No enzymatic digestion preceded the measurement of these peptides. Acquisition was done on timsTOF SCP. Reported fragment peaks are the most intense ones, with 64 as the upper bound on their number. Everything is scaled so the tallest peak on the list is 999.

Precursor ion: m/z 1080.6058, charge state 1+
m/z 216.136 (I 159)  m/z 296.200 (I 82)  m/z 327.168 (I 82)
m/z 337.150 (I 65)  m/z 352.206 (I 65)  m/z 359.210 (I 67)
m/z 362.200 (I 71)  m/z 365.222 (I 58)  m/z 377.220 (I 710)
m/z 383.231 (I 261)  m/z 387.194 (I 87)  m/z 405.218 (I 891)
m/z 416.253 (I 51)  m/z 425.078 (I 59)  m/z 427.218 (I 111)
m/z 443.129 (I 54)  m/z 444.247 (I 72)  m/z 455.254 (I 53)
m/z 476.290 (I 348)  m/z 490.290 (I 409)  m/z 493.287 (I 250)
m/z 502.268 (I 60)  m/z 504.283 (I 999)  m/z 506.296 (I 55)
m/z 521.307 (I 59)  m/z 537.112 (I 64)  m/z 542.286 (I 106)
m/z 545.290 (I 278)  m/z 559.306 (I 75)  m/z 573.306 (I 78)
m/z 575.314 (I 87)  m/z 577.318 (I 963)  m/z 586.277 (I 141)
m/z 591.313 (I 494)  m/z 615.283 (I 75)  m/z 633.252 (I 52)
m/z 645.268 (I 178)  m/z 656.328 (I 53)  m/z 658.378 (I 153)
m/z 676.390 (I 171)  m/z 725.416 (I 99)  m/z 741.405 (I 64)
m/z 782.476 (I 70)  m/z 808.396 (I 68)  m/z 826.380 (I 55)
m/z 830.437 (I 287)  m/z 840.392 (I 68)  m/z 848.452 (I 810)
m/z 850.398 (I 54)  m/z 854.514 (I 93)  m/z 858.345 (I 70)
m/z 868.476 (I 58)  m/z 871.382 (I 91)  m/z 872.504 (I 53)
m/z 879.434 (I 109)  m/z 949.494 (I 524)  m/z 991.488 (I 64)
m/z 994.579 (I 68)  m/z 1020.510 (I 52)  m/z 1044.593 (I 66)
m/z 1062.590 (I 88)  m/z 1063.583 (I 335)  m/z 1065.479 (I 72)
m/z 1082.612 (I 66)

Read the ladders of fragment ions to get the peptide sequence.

In neutral form, the 1+ precursor at m/z 1080.6058 has a mass of 1079.599 Da.

y ladder (C-terminus first), start = water + proton (19.018):
y? 362.200: +343.182 = unidentified residues
y? 490.290: +128.090 = K
y? 577.318: +87.028 = S
y? 676.390: +99.072 = V
y? 872.504: +196.114 = perhaps P + V (order unknown)
Step from the final y ion to the whole peptide (MH+): 208.10 = perhaps A + H (order unknown)

b ions in order from the N-terminus, measured from a proton (1.007):
b? 405.218: +404.211 = unidentified residues
b? 504.283: +99.065 = V
b? 591.313: +87.030 = S
b? 848.452: +257.139 = perhaps E + K, or R + T (order unknown)
b? 949.494: +101.042 = T
Spacing between the final b ion and MH+ minus water: 113.10 = L/I

Between the cleavages of b 848.452 and y 362.200, by the precursor mass: 129.04 = E

Reading, N- to C-terminus: [208.10 Da][196.114 Da]VSKETL (unresolved stretches are given as masses). L stands for leucine or isoleucine, which have the same mass.

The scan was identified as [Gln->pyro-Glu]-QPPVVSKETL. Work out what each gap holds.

208.10 = [Gln->pyro-Glu]-QP (calculated 208.085)
196.114 = PV (calculated 196.121)
Peptide mass: 1079.586 Da (calculated).

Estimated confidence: confident
Fragment matches:
* 504.283 = b5
* 577.318 = y5
* 405.218 = b4
* 848.452 = b8
* 377.220 = a4
* 949.494 = b9
* 591.313 = b6
* 490.290 = y4
* 476.290 = a5
* 1063.583 = precursor-17
* 830.437 = b8-18
* 383.231 = PVVS internal
* 676.390 = y6
* 216.136 = SK internal
* 658.378 = y6-18
* 854.514 = y8-18
* 1062.590 = precursor-18
* 296.200 = PVV internal
* 573.306 = b6-18
* 559.306 = y5-18
* 444.247 = VSKE internal
* 362.200 = y3
* 872.504 = y8